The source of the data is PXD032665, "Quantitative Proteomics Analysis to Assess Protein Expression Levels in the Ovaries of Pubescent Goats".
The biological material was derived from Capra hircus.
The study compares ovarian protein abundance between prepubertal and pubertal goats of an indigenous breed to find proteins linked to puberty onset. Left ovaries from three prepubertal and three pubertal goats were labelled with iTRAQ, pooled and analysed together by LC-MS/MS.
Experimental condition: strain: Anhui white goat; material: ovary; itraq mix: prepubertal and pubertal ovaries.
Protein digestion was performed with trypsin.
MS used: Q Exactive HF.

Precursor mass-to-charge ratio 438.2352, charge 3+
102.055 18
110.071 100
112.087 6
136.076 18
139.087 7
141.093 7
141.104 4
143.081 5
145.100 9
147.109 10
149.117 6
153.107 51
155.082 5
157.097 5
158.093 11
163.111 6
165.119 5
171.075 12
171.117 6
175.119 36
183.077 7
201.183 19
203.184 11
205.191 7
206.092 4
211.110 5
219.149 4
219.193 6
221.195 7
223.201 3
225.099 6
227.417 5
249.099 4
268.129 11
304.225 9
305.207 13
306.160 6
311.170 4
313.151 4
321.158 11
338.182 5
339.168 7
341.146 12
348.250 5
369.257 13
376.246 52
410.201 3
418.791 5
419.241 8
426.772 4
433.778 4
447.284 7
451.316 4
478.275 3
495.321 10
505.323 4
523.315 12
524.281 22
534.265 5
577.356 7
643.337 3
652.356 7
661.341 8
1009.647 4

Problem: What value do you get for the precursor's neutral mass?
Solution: Neutral mass: 1311.684 Da; formula: (m/z − 1.00728) × 3.

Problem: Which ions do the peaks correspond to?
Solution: imm E at 102.055 | imm H at 110.071 | imm R-17 at 112.087 | imm Y at 136.076 | y1-17 at 158.093 | y1 at 175.119 | HS internal at 225.099 | y2-17 at 321.158 | y2 at 338.182 | a1 at 348.250 | b1 at 376.246 | y3-18 at 419.241 | a2 at 495.321 | b2 at 523.315 | y4 at 524.281 | y5-18 at 643.337 | b3 at 652.356 | y5 at 661.341

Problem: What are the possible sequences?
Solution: (itraq8)-AFEHSVYR
Probability: 0.98